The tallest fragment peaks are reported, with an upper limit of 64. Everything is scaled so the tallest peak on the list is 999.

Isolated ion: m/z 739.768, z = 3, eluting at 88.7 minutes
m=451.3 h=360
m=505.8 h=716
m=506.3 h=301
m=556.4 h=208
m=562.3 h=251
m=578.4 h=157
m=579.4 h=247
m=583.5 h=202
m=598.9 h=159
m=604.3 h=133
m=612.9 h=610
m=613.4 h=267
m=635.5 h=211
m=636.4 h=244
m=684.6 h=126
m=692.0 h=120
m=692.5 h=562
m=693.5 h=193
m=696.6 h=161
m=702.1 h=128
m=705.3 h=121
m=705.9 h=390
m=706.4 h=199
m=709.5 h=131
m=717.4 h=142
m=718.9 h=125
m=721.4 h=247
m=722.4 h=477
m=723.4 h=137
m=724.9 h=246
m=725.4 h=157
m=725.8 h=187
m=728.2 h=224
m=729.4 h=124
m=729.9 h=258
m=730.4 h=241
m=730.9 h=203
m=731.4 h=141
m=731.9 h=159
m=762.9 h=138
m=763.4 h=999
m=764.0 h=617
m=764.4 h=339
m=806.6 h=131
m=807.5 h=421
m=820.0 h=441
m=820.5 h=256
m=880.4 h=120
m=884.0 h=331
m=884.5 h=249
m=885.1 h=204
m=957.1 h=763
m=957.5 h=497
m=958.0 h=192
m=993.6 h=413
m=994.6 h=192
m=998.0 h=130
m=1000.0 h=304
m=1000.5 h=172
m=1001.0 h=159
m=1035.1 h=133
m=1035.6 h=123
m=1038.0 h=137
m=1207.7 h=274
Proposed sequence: [iTRAQ8plex]-K[iTRAQ8plex]SADTLWDIQK[iTRAQ8plex] (99%)
Share of listed intensity explained: 40%
Bonds covered: 7 of 10
Organism: Rattus norvegicus
Measured neutral mass: 2216.282 Da
Residues the ladder does not order: K1-D4
Fragment annotation: 763.4 [b(8)^2] | 505.8 [b(4)^2] | 612.9 [b(6)^2] | 692.5 [y(3)] | 820.0 [b(9)^2] | 807.5 [y(4)] | 993.6 [y(5)] | 705.9 [b(7)^2] | 451.3 [y(1)] | 884.0 [b(10)^2] | 1207.7 [y(7)] | 562.3 [y(2)-17] | 579.4 [y(2)] | 556.4 [b(5)^2] | 693.5 [y(3)+i] | 994.6 [y(5)+i] | 709.5 [a(1)] | 806.6 [b(2)-18]

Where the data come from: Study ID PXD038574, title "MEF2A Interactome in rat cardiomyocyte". Organism of origin: Rattus norvegicus. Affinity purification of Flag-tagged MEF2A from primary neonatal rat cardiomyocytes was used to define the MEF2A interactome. Conditions of this sample: strain: Sprague Dawley; material: primary neonatal cardiomyocytes; treatment: anti-Flag immunoprecipitation; medium: DMEM/F12 with 10% fetal bovine serum; mixed conditions: 3 Flag-MEF2A transfected and 3 non-transfected control IPs. Digest: trypsin. Run on Orbitrap Fusion, fragmented with CID. Fragments were measured at unit resolution, so match them within 0.5 m/z.